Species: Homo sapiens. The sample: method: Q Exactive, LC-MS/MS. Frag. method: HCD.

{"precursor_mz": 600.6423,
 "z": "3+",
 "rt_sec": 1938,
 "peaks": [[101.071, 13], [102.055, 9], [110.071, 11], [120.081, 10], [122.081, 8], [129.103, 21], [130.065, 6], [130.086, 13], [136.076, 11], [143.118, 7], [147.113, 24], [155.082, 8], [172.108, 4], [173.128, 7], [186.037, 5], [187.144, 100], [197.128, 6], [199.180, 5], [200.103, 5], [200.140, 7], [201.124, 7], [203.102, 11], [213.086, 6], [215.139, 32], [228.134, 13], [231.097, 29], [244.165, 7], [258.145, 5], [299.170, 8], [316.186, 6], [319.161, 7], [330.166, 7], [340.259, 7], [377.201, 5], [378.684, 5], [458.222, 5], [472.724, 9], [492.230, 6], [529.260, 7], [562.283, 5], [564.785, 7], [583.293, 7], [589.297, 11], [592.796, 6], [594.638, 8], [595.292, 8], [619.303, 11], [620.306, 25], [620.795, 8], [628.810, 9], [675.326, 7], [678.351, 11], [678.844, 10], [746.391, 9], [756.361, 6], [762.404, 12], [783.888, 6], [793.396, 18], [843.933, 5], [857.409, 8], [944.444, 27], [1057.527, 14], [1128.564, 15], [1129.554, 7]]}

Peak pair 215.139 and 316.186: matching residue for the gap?
gap=101.047; residue=threonine (T); residue mass=101.048

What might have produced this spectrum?
TLTEVQAISTHGGSVGDK (99%)

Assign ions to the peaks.
imm Q at 101.071 | imm E at 102.055 | imm H at 110.071 | y1-H2O at 129.103 | y1-NH3 at 130.086 | y1 at 147.113 | int. QA-CO at 172.108 | int. IS-CO at 173.128 | a2 at 187.144 | b2-H2O at 197.128 | int. QA at 200.103 | int. VQ-CO at 200.140 | int. IS at 201.124 | int. TE-CO at 203.102 | int. TE-H2O at 213.086 | b2 at 215.139 | int. VQ at 228.134 | int. TE at 231.097 | int. VQA at 299.170 | b3 at 316.186 | y3 at 319.161 | int. TEV at 330.166 | y8²⁺ at 378.684 | int. TEVQ at 458.222 | y10²⁺ at 472.724 | y6 at 562.283 | y12²⁺ at 564.785 | p-H2O³⁺ at 594.638 | y7 at 619.303 | y13-NH3²⁺ at 620.306 | y13²⁺ at 628.810 | y14²⁺ at 678.351 | y8 at 756.361 | y16²⁺ at 793.396 | y9 at 857.409 | y10 at 944.444 | y11 at 1057.527 | y12 at 1128.564

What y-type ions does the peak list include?
y1, y3, y6, y7, y8, y9, y10, y11, y12, y13, y14 and y16.